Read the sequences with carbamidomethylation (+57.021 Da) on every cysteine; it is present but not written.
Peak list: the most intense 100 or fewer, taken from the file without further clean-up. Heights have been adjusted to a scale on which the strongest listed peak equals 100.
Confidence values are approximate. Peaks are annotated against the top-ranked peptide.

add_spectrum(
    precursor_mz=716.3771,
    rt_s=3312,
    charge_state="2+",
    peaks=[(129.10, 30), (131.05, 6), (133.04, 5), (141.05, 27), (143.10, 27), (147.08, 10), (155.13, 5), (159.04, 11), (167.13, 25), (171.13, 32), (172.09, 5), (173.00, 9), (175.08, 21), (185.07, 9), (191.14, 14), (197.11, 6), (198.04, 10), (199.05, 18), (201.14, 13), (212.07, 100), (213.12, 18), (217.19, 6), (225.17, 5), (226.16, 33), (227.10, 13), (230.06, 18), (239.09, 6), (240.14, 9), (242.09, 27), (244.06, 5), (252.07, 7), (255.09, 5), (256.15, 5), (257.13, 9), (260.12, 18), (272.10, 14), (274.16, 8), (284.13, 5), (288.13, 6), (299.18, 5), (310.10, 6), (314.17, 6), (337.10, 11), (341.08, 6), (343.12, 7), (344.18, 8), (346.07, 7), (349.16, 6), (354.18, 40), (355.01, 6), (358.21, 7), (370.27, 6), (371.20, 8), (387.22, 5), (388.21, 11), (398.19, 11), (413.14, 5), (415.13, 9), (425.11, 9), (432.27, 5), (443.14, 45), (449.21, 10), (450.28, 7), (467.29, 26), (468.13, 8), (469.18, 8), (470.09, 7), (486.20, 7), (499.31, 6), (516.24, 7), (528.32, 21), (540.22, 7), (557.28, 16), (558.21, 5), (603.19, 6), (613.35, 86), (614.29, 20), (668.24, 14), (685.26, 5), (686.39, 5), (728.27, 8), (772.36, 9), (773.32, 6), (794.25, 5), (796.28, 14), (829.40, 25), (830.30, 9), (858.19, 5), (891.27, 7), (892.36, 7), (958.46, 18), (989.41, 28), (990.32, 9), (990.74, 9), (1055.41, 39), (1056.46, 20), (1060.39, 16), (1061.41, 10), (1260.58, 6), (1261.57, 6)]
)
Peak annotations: 147.08 [y1]; 260.12 [y2]; 388.21 [y3]; 516.24 [y4]; 613.35 [y5]; 728.27 [y6]; 958.46 [y8]; 1055.41 [y9]; 528.32 [y9++]; 159.04 [b2]; 230.06 [b3]; 129.10 [y1-H2O]; 242.09 [y2-H2O]; 370.27 [y3-H2O]; 371.20 [y3-NH3]; 499.31 [y4-NH3]; 141.05 [b2-H2O]; 212.07 [b3-H2O]; 557.28 [b6-H2O]; 131.05 [a2]; 349.16 [a4]; 558.21 [b6-H2O M+1]; 614.29 [y5 M+1]; 1056.46 [y9 M+1]
Putative peptide: ASAFPTEDPQKLK 99%
Chemical formula: C64H102N16O21 | Calculated mass: 1430.7405 Da | Share of listed intensity explained: 39% | Bonds covered: 10 of 12 | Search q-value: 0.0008 | Source protein: Uncharacterized oxidoreductase YciK (yciK, P31808) | Protein's organism: Escherichia coli | Order not shown by the fragments: A1-S2, T6-E7

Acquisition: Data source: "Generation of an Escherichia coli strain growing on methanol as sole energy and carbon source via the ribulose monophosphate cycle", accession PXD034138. The sample analysed here came from Escherichia coli. The study compares the proteome of an ancestral methanol-dependent Escherichia coli strain (BW25113 ΔfrmA ΔtpiA expressing mdh, hps and phi) grown on methanol plus pyruvate with that of an evolved synthetic methylotroph grown on methanol alone. Five biological replicate cultures per strain were harvested at mid-exponential phase and analysed by label-free proteomics. Experimental condition: material: cells. The protease used was trypsin. Mass spectrometer used: Orbitrap Fusion Lumos. Fragments were measured at unit resolution, so match them within 0.5 m/z.